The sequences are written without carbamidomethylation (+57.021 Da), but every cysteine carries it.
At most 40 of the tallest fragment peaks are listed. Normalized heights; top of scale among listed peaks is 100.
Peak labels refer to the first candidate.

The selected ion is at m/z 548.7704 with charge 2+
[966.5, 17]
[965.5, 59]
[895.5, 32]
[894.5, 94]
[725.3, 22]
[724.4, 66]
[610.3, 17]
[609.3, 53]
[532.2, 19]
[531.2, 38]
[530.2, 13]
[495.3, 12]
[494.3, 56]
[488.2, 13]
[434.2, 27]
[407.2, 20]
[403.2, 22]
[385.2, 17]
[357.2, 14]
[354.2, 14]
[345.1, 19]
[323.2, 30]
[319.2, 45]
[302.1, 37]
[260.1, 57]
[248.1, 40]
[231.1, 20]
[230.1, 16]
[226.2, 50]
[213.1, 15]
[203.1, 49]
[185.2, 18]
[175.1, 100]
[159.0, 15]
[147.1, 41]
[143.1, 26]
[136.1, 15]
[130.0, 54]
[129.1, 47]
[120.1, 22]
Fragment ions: y1 +K = 147.1 | y3 +FL = 407.2 | y4 +S = 494.3 | y5 +N(+0.98) = 609.3 | y6 +D = 724.4 | y8 +GI = 894.5 | y9 +A = 965.5 | b2 +MA = 203.1 | b5 +GID = 488.2 | y1-H2O = 129.1 | b2-H2O = 185.2 | a2 = 175.1 | a4 = 345.1 | b3 or y2 = 260.1 | Imm-F = 120.1 | y4 M+1 = 495.3 | y5 M+1 = 610.3 | y6 M+1 = 725.3 | y8 M+1 = 895.5 | y9 M+1 = 966.5
Candidate peptides: {"MAGIDN(+0.98)SFLK": "confident, 99%"}
Mods: deamidation on N6 | Monoisotopic mass: 1095.5270 Da | Backbone bonds with an ion: 7 of 9 | Precursor neutral mass: 1095.526 Da | Order not fixed by the main ion series: G3-I4, F8-L9

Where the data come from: The sample material stems from Plasmodium berghei anka. Recorded for this sample: strain: ANKA. Expect fragment mass errors of up to 0.5 m/z.